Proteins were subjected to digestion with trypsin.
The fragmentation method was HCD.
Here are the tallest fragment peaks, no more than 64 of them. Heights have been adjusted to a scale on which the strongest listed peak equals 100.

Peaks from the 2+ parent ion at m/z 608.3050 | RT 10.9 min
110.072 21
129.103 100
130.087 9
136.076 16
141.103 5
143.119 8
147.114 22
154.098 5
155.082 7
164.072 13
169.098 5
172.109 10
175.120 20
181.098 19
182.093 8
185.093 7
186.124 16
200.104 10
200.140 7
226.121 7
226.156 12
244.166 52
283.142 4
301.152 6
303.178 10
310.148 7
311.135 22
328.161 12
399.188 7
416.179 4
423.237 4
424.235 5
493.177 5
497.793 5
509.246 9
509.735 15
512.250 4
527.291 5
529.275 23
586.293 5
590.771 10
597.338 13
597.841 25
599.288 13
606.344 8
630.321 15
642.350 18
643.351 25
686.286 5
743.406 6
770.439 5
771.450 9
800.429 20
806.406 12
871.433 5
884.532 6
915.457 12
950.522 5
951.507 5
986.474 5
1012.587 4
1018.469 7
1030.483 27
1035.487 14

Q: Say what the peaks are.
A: b2-17 169.098, y1 175.120, b2 186.124, b3-18 283.142, b3 301.152, y2 303.178, b4 416.179, y4-17 512.250, y4 529.275, y5 630.321, y6 743.406, y7 800.429, y8 915.457, y9 1030.483

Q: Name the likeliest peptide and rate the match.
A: GKDDGLTPEQR
Chance of being right: 90%